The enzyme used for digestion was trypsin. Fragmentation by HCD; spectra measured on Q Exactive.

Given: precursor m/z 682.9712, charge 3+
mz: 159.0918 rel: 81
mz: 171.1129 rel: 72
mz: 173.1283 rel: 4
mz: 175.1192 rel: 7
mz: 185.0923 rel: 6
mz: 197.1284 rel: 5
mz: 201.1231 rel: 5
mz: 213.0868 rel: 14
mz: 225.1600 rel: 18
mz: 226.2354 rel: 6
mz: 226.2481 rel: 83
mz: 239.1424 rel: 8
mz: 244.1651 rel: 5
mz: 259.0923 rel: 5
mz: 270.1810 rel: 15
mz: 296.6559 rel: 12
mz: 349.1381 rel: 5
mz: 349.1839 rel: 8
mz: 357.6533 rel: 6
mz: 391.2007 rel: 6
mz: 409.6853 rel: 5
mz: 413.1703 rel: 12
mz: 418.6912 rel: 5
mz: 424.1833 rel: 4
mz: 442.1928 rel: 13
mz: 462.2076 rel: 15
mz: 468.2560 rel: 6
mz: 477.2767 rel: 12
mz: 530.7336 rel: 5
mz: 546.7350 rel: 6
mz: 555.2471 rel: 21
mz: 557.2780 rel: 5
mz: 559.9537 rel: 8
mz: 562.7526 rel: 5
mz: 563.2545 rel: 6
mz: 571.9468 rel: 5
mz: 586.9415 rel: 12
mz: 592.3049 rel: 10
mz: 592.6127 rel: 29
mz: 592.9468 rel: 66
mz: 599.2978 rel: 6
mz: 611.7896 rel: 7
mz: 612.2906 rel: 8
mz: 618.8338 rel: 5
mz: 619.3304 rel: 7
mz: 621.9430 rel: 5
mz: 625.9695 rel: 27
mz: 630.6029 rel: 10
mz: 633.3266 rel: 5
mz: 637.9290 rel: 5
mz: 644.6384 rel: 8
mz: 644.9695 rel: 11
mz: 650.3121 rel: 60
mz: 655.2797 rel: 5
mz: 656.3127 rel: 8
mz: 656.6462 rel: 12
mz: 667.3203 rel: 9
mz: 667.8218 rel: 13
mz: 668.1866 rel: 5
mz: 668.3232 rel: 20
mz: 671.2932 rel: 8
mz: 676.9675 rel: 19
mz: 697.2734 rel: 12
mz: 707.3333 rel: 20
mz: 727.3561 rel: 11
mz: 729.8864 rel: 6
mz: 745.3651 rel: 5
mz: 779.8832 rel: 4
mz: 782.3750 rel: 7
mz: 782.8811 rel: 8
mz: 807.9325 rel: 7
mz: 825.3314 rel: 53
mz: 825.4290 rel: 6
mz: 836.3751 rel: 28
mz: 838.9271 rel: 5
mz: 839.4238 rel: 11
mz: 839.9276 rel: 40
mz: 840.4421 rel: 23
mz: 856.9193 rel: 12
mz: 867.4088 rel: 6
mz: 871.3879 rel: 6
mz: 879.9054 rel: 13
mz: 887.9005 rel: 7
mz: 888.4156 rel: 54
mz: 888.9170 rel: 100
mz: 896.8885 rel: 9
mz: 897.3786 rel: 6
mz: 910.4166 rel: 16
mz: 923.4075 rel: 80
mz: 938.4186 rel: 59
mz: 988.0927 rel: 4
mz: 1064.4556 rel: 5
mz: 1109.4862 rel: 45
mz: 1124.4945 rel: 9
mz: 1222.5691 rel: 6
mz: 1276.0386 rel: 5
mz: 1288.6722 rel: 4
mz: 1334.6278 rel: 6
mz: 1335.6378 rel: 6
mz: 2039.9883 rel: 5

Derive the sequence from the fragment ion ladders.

From precursor m/z 682.9712 and charge 3+, the neutral mass comes to 2045.892 Da.

y ladder, starting at 19.018 for water plus a proton, read from the C-terminus:
y1 175.1192: +156.1014 = R
y3 349.1839: +174.0647 = perhaps S + S
y4 477.2767: +128.0928 = K
y5 592.3049: +115.0282 = D
y6 707.3333: +115.0284 = D
y7 836.3751: +129.0418 = E
y8 923.4075: +87.0324 = S
y9 1109.4862: +186.0787 = W
y10 1222.5691: +113.0829 = L/I
Remainder from the last y ion to MH+: 824.33 = a gap, not read here

b series | from N-terminus | start H+ (1.007):
b(n) 697.2734: +696.2661 = a gap, not read here
b(n) 825.3314: +128.0580 = Q
b(n) 938.4186: +113.0872 = L/I
b(n) 1124.4945: +186.0759 = W

Together the steps give [696.2661 Da]QLWSEDDK[174.0647 Da]R, with each open stretch written as its mass. Leu and Ile weigh the same, so both are written L.

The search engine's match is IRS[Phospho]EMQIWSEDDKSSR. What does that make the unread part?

IRS[Phospho]EM accounts for the 696.2661 gap (calc. 696.267).
SS accounts for the 174.0647 gap (calc. 174.064).
The whole peptide comes to 2045.888 Da, against 2045.892 measured.

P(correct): 99%
Peaks accounted for:
m/z 159.09: imm(W)
m/z 175.12: y1
m/z 239.14: y4(2+)
m/z 296.66: y5(2+)
m/z 349.14: b5(2+)
m/z 349.18: y3
m/z 409.69: y7-H2O(2+)
m/z 413.17: b6(2+)
m/z 418.69: y7(2+)
m/z 462.21: y8(2+)
m/z 468.26: b4-H3PO4
m/z 477.28: y4
m/z 546.74: y9-NH3(2+)
m/z 555.25: y9(2+)
m/z 557.28: b9-H3PO4(2+)
m/z 562.75: b8(2+)
m/z 563.25: b8(2+)+i
m/z 592.30: y5
m/z 599.30: b5-H3PO4
m/z 611.79: y10(2+)
m/z 612.29: y10(2+)+i
m/z 650.31: prec-H3PO4(3+)
m/z 676.97: prec-H2O(3+)
m/z 697.27: b5
m/z 707.33: y6
m/z 727.36: b6-H3PO4
m/z 825.33: b6
m/z 836.38: y7
m/z 840.44: b7-H3PO4
m/z 887.90: b15-H3PO4(2+)
m/z 910.42: a7
m/z 923.41: y8
m/z 938.42: b7
m/z 1109.49: y9
m/z 1124.49: b8
m/z 1222.57: y10